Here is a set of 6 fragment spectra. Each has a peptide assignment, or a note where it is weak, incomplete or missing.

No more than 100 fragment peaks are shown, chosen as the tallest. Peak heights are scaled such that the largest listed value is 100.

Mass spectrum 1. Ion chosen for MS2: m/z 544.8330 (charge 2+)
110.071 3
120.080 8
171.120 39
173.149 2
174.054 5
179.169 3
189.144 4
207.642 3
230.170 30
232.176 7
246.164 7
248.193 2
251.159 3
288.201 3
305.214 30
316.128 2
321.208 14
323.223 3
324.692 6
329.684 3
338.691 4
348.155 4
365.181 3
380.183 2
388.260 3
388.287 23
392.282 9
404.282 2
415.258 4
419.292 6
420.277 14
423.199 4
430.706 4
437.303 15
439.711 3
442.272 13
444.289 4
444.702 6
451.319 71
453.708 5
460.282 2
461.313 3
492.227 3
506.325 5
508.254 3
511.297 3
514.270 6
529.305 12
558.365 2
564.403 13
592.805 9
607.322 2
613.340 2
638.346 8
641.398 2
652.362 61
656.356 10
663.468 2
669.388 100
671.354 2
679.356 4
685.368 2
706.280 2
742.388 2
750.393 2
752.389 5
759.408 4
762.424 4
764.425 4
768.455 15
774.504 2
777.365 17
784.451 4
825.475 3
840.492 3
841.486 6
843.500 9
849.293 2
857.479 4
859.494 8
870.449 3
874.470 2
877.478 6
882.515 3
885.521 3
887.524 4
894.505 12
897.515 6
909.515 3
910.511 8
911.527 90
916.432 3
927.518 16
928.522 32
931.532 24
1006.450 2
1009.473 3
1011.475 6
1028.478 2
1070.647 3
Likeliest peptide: not identified

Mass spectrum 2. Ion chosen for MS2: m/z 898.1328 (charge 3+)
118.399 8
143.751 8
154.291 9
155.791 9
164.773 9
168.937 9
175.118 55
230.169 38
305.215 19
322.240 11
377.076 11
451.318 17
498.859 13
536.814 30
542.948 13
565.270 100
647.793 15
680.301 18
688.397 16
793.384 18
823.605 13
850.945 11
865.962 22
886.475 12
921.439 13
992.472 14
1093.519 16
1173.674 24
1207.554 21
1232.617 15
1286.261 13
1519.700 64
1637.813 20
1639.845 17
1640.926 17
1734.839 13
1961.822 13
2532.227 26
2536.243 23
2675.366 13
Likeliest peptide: unidentified

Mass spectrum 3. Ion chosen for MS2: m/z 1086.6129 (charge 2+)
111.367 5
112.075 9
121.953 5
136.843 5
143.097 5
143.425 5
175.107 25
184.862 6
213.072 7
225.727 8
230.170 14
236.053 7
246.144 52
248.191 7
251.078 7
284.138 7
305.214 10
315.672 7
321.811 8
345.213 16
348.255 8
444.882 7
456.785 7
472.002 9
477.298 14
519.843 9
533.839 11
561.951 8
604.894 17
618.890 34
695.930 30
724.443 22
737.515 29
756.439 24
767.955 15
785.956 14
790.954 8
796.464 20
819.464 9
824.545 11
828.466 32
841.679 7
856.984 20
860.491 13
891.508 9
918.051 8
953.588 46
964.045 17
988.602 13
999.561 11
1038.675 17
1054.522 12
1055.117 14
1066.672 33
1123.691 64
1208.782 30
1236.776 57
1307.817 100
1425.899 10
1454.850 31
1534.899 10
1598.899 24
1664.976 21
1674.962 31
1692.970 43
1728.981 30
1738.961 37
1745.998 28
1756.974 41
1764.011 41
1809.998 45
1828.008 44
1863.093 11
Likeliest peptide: no reliable match

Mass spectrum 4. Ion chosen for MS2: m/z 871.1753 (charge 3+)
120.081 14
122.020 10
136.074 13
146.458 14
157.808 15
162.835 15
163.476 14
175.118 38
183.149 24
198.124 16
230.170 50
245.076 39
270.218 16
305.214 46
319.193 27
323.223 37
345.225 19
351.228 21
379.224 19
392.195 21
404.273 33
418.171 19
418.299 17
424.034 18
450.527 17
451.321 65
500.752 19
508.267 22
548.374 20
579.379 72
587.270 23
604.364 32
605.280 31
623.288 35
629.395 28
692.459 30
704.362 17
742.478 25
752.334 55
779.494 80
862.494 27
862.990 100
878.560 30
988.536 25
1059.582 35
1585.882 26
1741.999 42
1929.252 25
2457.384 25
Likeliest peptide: unidentified

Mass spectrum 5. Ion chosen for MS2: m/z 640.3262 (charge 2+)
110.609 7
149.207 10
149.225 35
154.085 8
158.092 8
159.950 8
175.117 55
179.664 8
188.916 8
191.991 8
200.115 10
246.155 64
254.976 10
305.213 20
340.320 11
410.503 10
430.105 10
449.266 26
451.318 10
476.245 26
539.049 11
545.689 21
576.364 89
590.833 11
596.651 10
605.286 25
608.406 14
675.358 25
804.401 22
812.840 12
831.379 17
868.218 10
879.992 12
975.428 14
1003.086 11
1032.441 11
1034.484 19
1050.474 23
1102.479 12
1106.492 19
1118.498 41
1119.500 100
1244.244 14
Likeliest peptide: (tmtpro)-GSPEETEAR
Assignment confidence: 75%
Assignments:
  158.092 y1-17
  175.117 y1
  246.155 y2
  305.213 cleaved tag
  449.266 b2
  476.245 y4
  605.286 y5
  675.358 b4
  804.401 b5
  831.379 y7
  1034.484 b7

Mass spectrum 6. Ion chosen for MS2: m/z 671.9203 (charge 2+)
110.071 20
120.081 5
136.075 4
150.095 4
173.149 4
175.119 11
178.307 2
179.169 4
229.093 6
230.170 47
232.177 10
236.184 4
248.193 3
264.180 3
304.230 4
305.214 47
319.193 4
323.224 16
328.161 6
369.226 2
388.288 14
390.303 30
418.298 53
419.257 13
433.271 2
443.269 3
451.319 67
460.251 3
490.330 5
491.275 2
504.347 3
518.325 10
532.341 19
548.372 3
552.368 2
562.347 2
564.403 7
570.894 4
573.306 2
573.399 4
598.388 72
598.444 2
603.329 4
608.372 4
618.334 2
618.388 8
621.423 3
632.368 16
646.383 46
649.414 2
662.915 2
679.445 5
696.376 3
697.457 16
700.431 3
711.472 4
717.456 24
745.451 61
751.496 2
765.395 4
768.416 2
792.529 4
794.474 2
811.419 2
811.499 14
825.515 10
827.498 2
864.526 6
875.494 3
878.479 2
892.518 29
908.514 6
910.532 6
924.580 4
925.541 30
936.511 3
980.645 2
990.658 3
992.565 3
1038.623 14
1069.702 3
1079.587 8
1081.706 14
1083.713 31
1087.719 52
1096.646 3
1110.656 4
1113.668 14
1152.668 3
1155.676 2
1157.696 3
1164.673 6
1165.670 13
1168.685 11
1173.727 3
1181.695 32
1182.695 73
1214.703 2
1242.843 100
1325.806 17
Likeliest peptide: none found

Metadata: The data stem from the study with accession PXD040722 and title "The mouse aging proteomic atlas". This sample is of Mus musculus origin. Proteolysis was carried out with trypsin. The peptides were measured on Orbitrap Fusion Lumos.